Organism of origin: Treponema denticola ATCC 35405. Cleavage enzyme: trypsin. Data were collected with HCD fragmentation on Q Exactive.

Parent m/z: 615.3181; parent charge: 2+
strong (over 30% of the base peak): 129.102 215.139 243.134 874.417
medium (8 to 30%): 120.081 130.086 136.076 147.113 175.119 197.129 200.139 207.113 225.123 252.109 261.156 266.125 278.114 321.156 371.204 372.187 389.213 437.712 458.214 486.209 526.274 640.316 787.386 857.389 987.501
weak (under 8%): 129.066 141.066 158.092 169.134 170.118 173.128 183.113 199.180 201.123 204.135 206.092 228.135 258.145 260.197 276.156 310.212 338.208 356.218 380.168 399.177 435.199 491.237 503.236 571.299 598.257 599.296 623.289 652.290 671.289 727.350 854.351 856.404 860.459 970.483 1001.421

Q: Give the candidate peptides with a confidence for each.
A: ELISFNHQGGK - 99%

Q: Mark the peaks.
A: 147.113 [y1 +K] | 204.135 [y2 +G] | 261.156 [y3 +G] | 389.213 [y4 +Q] | 526.274 [y5 +H] | 640.316 [y6 +N] | 787.386 [y7 +F] | 874.417 [y8 +S] | 437.712 [y8++] | 987.501 [y9 +I] | 243.134 [b2 +EL] | 356.218 [b3 +I] | 129.102 [y1-H2O] | 130.086 [y1-NH3] | 371.204 [y4-H2O] | 372.187 [y4-NH3] | 623.289 [y6-NH3] | 856.404 [y8-H2O] | 857.389 [y8-NH3] | 970.483 [y9-NH3] | 225.123 [b2-H2O] | 338.208 [b3-H2O] | 215.139 [a2] | 173.128 [IS-CO internal] | 183.113 [IS-H2O internal] | 201.123 [IS internal] | 252.109 [NH internal] | 266.125 [HQ internal] | 380.168 [NHQ internal] | 399.177 [FNH internal] | 486.209 [SFNH internal] | 120.081 [F immonium]

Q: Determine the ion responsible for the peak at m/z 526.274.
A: Ion: y5. m/z: 526.274. Corresponds to the last 5 residues (HQGGK), charge 1+.

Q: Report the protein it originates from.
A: PASTA domain protein (TDE_1643, Q73M66), residues 291 to 301.

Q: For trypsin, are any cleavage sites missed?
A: It has none.